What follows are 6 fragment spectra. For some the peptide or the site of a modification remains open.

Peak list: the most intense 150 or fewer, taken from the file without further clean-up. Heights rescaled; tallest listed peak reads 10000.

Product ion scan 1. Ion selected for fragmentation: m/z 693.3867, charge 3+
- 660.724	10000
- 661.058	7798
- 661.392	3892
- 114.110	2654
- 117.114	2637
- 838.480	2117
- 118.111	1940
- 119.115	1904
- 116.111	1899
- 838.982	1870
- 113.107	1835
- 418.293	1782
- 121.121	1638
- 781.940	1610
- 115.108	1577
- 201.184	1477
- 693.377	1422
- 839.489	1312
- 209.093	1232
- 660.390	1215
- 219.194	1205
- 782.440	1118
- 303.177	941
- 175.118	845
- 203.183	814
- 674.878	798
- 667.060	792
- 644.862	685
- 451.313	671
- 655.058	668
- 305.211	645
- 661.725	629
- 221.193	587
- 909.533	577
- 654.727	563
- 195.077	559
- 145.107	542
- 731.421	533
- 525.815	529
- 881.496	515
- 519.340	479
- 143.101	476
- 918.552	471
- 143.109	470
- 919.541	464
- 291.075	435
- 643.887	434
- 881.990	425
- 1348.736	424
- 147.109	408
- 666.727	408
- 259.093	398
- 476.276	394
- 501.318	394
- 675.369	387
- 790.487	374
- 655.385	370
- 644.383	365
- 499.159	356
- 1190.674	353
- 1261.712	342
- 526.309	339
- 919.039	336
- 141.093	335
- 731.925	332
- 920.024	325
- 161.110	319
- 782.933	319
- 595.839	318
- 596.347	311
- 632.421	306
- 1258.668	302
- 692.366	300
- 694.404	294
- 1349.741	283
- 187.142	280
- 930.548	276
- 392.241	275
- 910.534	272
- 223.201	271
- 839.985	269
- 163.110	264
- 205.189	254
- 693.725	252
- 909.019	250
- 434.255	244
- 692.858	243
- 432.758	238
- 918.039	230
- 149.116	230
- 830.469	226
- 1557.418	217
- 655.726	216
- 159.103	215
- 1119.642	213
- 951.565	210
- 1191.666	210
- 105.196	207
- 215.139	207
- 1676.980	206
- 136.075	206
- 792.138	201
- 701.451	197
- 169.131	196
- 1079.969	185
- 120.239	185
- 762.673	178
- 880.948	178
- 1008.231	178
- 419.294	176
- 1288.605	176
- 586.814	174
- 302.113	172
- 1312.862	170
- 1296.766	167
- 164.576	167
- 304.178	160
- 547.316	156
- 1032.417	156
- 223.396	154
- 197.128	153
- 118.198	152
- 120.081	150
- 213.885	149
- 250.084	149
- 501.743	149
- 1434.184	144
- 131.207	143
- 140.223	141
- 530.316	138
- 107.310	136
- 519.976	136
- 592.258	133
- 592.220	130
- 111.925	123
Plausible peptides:
1) [iTRAQ8plex]-LTLSAAS[Phospho]VSK[iTRAQ8plex]EQR (0.98)
Calculated mass: 2077.1394 Da
Share of listed intensity explained: 60%
Observed mass: 2077.138 Da
Annotated peaks: precursor-H3PO4+++ (660.724) | precursor-H3PO4+++ isotope (661.058) | precursor-H3PO4+++ 2nd isotope (661.392) | tag reporter (114.110) | tag reporter (117.114) | tag reporter (118.111) | tag reporter (119.115) | tag reporter (116.111) | tag reporter (113.107) | b1+ (418.293) | tag reporter (121.121) | y12-H3PO4++ (781.940) | tag reporter (115.108) | precursor+++ (693.377) | y12-H3PO4++ isotope (782.440) | y2+ (303.177) | y1+ (175.118) | y10-H3PO4++ (674.878) | tag ion (305.211) | precursor-H3PO4+++ 3rd isotope (661.725) | y11-H3PO4++ (731.421) | y6++ (525.815) | b2+ (519.340) | y10-H3PO4+ (1348.736) | y5++ (476.276) | b5+ (790.487) | y8-H3PO4+ (1190.674) | y9-H3PO4+ (1261.712) | y11-H3PO4++ isotope (731.925) | y8-H3PO4++ (595.839) | b3+ (632.421) | y10-H3PO4+ isotope (1349.741) | internal-TL-CO (187.142) | b7-H3PO4+ (930.548) | y4++ (432.758) | y7-H3PO4+ (1119.642) | y5+ (951.565) | internal-TL (215.139) | b4-H2O+ (701.451) | b1+ isotope (419.294) | y2+ isotope (304.178) | internal-TL-H2O (197.128)

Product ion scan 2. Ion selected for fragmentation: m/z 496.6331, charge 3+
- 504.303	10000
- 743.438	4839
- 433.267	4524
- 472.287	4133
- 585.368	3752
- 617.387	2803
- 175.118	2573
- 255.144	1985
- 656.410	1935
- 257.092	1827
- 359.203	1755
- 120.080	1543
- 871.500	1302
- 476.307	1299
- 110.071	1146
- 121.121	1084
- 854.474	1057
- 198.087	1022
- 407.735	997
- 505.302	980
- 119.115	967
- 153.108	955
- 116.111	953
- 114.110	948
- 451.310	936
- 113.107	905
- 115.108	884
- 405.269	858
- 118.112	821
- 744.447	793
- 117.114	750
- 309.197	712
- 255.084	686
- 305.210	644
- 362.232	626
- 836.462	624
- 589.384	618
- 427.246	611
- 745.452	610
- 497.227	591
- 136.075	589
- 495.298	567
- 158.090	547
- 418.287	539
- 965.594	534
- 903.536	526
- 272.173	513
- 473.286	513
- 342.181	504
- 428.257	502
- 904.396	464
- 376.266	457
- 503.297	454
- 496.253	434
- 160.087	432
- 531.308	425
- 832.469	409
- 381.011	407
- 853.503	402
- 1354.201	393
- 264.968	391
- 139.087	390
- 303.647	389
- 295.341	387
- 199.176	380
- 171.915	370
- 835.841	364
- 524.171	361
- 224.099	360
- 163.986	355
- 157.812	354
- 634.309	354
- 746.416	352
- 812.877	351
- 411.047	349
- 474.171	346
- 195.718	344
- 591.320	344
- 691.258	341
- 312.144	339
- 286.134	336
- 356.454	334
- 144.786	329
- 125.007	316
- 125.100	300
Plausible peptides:
1) [iTRAQ8plex]-GAALQSAILSPR (0.99)
Calculated mass: 1486.8774 Da
Share of listed intensity explained: 68%
Observed mass: 1486.877 Da
Annotated peaks: b3+ (504.303) | y7+ (743.438) | b2+ (433.267) | y4+ (472.287) | y5+ (585.368) | b4+ (617.387) | y1+ (175.118) | y2-NH3+ (255.144) | y6+ (656.410) | y3+ (359.203) | y8+ (871.500) | a3+ (476.307) | tag reporter (121.121) | y8-NH3+ (854.474) | b3+ isotope (505.302) | tag reporter (119.115) | tag reporter (116.111) | tag reporter (114.110) | tag reporter (113.107) | tag reporter (115.108) | a2+ (405.269) | tag reporter (118.112) | precursor++ (744.447) | tag reporter (117.114) | tag ion (305.210) | b1+ (362.232) | y8-H2O++ (427.246) | y1-NH3+ (158.090) | b7+ (903.536) | y2+ (272.173) | y4+ isotope (473.286) | y3-NH3+ (342.181) | b6+ (832.469) | y8-H2O+ (853.503)

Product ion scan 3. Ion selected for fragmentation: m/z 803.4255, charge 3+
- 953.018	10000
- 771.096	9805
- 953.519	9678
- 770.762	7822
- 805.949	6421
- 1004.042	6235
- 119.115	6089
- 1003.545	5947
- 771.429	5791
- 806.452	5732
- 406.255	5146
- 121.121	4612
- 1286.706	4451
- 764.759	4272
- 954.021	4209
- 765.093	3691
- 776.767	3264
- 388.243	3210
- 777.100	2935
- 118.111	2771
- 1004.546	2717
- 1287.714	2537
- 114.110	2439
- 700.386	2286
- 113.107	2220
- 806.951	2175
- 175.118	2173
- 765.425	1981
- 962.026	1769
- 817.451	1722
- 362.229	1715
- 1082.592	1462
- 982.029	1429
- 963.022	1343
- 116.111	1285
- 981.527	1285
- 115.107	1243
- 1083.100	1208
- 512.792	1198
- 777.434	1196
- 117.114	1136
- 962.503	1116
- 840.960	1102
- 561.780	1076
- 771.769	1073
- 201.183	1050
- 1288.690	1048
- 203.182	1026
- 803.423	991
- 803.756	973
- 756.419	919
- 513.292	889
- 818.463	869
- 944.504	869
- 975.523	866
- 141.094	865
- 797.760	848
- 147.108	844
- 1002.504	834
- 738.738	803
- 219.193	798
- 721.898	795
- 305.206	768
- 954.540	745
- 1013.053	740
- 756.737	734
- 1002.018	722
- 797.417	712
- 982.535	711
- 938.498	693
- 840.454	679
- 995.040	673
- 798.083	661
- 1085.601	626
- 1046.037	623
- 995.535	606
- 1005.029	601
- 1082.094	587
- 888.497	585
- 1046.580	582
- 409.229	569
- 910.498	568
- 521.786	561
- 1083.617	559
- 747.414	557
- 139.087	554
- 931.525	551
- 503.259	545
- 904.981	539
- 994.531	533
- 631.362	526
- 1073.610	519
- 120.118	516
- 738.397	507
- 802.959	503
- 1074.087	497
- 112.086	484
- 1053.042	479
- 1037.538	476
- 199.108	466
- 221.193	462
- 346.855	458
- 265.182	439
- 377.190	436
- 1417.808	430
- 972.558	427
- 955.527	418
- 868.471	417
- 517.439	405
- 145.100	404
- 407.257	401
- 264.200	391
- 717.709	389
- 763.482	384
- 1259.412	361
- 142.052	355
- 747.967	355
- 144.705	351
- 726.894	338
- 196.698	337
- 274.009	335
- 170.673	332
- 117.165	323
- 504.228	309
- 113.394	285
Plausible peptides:
1) [iTRAQ8plex]-TPQS[Phospho]PARPTLSAPLSPTFR (0.99)
Calculated mass: 2407.2568 Da
Share of listed intensity explained: 59%
Observed mass: 2407.255 Da
Annotated peaks: y18-H3PO4++ (953.018) | precursor-H3PO4+++ isotope (771.096) | y18-H3PO4++ isotope (953.519) | precursor-H3PO4+++ (770.762) | y15++ (805.949) | tag reporter (119.115) | precursor-H3PO4+++ 2nd isotope (771.429) | y15++ isotope (806.452) | b1+ (406.255) | tag reporter (121.121) | y12+ (1286.706) | y18-H3PO4++ 2nd isotope (954.021) | tag reporter (118.111) | y12+ isotope (1287.714) | tag reporter (114.110) | b4-H3PO4+ (700.386) | tag reporter (113.107) | y15++ 2nd isotope (806.951) | y1+ (175.118) | y7+ (817.451) | tag reporter (116.111) | tag reporter (115.107) | b7-H3PO4++ (512.792) | tag reporter (117.114) | y16-H3PO4++ isotope (840.960) | b7++ (561.780) | precursor-H3PO4+++ 3rd isotope (771.769) | precursor+++ (803.423) | precursor+++ isotope (803.756) | b7-H3PO4++ isotope (513.292) | y9+ (975.523) | y13++ (721.898) | y18++ (1002.018) | precursor-H2O+++ (797.417) | y16-H3PO4++ (840.454) | y8+ (888.497) | y7++ (409.229) | b12-H3PO4++ (747.414) | y4-NH3+ (503.259) | b3+ (631.362) | tag reporter (120.118) | immonium R-NH3 (112.086) | internal-PT (199.108) | b6-H3PO4+ (868.471) | b1+ isotope (407.257)

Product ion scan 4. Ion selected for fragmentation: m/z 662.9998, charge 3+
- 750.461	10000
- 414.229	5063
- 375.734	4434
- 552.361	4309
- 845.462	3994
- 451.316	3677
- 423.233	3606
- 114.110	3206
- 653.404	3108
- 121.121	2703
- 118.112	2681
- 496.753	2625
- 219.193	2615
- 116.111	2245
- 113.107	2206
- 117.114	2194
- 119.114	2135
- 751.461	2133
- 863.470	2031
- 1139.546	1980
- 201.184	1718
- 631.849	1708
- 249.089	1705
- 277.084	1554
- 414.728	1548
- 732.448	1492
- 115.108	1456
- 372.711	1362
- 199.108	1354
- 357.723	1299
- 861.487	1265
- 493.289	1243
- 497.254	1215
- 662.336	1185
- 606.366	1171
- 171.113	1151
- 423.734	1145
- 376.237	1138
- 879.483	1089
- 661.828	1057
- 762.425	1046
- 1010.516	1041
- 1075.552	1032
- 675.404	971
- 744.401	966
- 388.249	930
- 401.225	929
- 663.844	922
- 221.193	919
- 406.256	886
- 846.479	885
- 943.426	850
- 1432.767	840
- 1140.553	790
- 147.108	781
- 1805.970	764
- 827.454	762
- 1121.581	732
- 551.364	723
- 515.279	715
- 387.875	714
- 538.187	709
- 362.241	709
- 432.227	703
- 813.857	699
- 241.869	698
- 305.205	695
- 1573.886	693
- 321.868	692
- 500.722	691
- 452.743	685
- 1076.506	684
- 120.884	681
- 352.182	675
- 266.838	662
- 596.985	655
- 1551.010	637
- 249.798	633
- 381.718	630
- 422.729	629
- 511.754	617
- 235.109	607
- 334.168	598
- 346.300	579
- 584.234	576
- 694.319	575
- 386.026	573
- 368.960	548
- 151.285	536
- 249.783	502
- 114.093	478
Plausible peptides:
1) [iTRAQ8plex]-TSLS[Phospho]STM[Oxidation]EPTTK[iTRAQ8plex] (0.75)
2) [iTRAQ8plex]-TSLSS[Phospho]TM[Oxidation]EPTTK[iTRAQ8plex] (0.20)
The doubt is over which residue is modified.
Observed mass: 1985.978 Da
Annotated peaks for the first candidate: y4+ (750.461) | y4++ (375.734) | y2+ (552.361) | y1+ (451.316) | tag reporter (114.110) | y3+ (653.404) | tag reporter (121.121) | tag reporter (118.112) | tag reporter (116.111) | tag reporter (113.107) | tag reporter (117.114) | tag reporter (119.114) | y4+ isotope (751.461) | b6-H3PO4+ (863.470) | b8-H3PO4+ (1139.546) | y4-H2O+ (732.448) | tag reporter (115.108) | y5-H2O+ (861.487) | b2+ (493.289) | b3+ (606.366) | y4++ isotope (376.237) | b5-H3PO4+ (762.425) | b7-H3PO4+ (1010.516) | b1+ (406.256) | b6-H2O+ (943.426) | b8-H3PO4+ isotope (1140.553)

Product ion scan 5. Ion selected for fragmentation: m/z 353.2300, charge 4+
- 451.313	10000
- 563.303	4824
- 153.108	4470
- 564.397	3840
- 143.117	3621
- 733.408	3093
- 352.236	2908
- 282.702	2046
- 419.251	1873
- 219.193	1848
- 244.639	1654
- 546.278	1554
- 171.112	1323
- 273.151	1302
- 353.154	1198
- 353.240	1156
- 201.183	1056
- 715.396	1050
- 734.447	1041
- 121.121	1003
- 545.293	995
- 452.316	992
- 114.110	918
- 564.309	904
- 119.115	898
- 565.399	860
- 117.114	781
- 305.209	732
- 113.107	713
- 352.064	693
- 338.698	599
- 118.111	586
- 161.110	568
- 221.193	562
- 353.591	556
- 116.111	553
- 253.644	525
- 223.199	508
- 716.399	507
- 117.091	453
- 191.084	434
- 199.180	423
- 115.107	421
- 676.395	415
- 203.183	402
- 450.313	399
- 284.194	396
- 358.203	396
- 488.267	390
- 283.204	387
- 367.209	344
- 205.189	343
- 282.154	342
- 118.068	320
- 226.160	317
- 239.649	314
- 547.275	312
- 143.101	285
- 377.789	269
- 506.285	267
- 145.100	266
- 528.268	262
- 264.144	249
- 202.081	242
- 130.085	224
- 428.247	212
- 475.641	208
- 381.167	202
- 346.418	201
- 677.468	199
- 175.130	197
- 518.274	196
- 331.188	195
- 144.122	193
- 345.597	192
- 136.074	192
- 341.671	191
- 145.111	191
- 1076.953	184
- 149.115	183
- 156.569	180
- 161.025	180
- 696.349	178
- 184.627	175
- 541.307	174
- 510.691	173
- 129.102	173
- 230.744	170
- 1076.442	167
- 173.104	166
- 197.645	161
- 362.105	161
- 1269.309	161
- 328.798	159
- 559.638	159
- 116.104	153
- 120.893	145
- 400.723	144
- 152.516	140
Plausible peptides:
1) [iTRAQ8plex]-NSGLGLLK[iTRAQ8plex] (0.99)
Calculated mass: 1408.8863 Da
Share of listed intensity explained: 58%
Observed mass: 1408.891 Da
Annotated peaks: y1+ (451.313) | b3+ (563.303) | y2+ (564.397) | internal-GL-CO (143.117) | b5+ (733.408) | y2++ (282.702) | b1+ (419.251) | b3-NH3+ (546.278) | internal-GL (171.112) | b5-H2O+ (715.396) | tag reporter (121.121) | b3-H2O+ (545.293) | y1+ isotope (452.316) | tag reporter (114.110) | b3+ isotope (564.309) | tag reporter (119.115) | y2+ isotope (565.399) | tag reporter (117.114) | tag ion (305.209) | tag reporter (113.107) | tag reporter (118.111) | tag reporter (116.111) | b5-H2O+ isotope (716.399) | tag reporter (115.107) | internal-LGL (284.194) | b2-H2O+ (488.267) | y2++ isotope (283.204) | y1++ (226.160) | b2+ (506.285) | internal-GL-CO isotope (144.122) | tag reporter (116.104)

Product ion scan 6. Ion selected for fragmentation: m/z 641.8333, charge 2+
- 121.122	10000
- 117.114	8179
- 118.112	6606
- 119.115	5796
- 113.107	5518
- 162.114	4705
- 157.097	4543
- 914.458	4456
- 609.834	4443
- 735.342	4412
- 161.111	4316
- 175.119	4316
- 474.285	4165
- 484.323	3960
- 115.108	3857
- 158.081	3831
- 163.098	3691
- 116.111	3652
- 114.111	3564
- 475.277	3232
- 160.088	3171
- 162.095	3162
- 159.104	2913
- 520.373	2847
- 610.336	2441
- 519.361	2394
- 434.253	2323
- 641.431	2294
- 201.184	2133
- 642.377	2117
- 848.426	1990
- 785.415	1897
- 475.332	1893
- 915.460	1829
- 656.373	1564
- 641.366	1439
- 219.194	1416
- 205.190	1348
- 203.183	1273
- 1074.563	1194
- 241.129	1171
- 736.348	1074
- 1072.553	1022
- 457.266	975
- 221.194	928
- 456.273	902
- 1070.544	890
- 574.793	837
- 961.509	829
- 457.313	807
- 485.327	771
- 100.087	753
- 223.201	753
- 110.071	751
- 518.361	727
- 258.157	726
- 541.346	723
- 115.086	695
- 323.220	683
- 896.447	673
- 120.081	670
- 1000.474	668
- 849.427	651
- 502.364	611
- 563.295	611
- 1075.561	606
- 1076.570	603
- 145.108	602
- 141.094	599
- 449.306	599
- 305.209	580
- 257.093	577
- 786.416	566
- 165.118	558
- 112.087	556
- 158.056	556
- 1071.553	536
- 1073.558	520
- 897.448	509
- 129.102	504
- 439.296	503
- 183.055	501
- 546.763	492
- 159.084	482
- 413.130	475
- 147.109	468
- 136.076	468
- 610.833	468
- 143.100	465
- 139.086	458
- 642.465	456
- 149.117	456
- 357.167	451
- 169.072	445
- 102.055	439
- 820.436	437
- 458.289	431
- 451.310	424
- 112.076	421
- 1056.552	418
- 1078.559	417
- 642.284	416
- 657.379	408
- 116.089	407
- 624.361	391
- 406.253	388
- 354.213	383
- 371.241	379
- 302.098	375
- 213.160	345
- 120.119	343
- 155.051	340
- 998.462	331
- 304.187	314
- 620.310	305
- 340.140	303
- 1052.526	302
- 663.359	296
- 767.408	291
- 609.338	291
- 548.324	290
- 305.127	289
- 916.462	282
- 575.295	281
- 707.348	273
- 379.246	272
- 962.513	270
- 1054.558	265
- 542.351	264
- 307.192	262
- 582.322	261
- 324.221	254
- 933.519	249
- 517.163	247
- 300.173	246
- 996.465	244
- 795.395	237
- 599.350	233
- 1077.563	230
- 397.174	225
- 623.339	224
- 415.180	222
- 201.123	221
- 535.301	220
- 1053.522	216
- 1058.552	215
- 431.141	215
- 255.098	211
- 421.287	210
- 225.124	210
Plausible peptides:
1) [iTRAQ8plex]-EEGDLLM[Oxidation]R (0.90)
Calculated mass: 1281.6542 Da
Share of listed intensity explained: 45%
Observed mass: 1281.652 Da
Annotated peaks: tag reporter (121.122) | tag reporter (117.114) | tag reporter (118.112) | tag reporter (119.115) | tag reporter (113.107) | precursor-CH4SO++ (609.834) | b4+ (735.342) | y1+ (175.119) | y4-CH4SO+ (484.323) | tag reporter (115.108) | tag reporter (116.111) | tag reporter (114.111) | precursor-CH4SO++ isotope (610.336) | b1+ (434.253) | b5+ (848.426) | y7-CH4SO+ (785.415) | y6-CH4SO+ (656.373) | b4+ isotope (736.348) | b6+ (961.509) | y4-CH4SO+ isotope (485.327) | y2-CH4SO+ (258.157) | b5+ isotope (849.427) | b2+ (563.295) | tag ion (305.209) | y7-CH4SO+ isotope (786.416) | immonium R-NH3 (112.087) | precursor-CH4SO++ 2nd isotope (610.833) | immonium E (102.055) | a5+ (820.436) | y6-CH4SO+ isotope (657.379) | y3-CH4SO+ (371.241) | tag reporter (120.119) | b3+ (620.310) | y4+ (548.324) | y2-NH3+ (305.127) | a4+ (707.348) | b6+ isotope (962.513) | a6+ (933.519) | y5-CH4SO+ (599.350) | a2+ (535.301)

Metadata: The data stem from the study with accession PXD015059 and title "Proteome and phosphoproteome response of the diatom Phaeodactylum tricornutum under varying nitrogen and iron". Species: Phaeodactylum tricornutum. The protease used was trypsin. Run on LTQ Orbitrap Velos.